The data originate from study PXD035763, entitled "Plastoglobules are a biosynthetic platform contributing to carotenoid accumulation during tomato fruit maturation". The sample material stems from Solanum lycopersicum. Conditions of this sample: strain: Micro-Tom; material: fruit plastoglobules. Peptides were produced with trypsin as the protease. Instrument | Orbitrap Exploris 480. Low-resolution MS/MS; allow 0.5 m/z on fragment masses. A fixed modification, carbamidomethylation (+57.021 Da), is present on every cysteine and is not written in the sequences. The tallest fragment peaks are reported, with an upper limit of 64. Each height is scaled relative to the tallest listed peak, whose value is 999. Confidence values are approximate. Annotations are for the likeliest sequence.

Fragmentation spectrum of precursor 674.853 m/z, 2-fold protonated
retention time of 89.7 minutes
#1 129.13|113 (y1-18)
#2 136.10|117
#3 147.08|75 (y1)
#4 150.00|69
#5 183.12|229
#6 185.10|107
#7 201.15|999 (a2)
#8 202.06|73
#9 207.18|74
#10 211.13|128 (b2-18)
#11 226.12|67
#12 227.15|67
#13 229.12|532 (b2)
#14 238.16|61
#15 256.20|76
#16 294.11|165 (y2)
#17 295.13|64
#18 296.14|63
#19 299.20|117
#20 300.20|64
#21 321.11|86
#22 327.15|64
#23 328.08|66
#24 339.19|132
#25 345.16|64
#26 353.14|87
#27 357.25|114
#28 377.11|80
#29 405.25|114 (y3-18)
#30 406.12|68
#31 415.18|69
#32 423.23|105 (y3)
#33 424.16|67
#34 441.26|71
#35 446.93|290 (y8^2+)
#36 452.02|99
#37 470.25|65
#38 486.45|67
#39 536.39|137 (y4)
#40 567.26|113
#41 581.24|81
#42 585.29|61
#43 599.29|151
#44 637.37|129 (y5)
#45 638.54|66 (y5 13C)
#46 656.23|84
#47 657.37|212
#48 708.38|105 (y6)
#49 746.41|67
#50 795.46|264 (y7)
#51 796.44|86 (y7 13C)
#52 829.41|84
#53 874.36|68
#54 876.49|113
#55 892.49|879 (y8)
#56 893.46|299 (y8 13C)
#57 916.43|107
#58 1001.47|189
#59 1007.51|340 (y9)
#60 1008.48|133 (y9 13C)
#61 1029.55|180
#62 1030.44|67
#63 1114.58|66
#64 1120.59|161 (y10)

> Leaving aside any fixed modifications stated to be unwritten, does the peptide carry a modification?
No modifications to list.

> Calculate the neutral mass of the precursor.
1347.691 Da, obtained as 2 × (m/z − 1.00728).

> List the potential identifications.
{"EVIDPSATIEFK": "99%"}

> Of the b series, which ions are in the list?
b2.

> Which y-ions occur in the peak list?
y1, y2, y3, y4, y5, y6, y7, y8, y9 and y10.

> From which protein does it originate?
UDP-glucuronate decarboxylase (A0A3Q7IP63), residues 416 to 427 (shared; other genes: 1).